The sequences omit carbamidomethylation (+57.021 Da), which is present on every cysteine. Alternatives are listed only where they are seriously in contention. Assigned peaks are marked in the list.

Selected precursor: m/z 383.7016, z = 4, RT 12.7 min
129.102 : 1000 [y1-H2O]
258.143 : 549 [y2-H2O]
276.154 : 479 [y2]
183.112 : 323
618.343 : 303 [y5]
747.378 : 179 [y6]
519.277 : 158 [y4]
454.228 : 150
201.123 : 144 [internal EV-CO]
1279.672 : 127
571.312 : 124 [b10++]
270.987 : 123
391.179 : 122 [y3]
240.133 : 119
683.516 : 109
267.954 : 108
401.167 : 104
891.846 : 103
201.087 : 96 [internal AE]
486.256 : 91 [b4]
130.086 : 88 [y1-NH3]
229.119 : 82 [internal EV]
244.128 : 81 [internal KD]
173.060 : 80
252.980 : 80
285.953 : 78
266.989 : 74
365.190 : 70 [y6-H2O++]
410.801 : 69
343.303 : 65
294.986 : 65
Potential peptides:
- LKEDAEVEVKDEK (prob. 99%)
Modified residues: none
Calculated mass: 1530.7777 Da
Precursor error: -0.3 ppm
Bond coverage: 6 of 12
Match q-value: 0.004
Order not fixed by the main ion series: L1-D4, A5-V7, E12-K13

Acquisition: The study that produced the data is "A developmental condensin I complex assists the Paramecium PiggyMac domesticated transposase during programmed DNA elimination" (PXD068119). The sample was taken from Paramecium tetraurelia. Peptides were produced with trypsin as the protease. Data acquired on timsTOF Pro 2.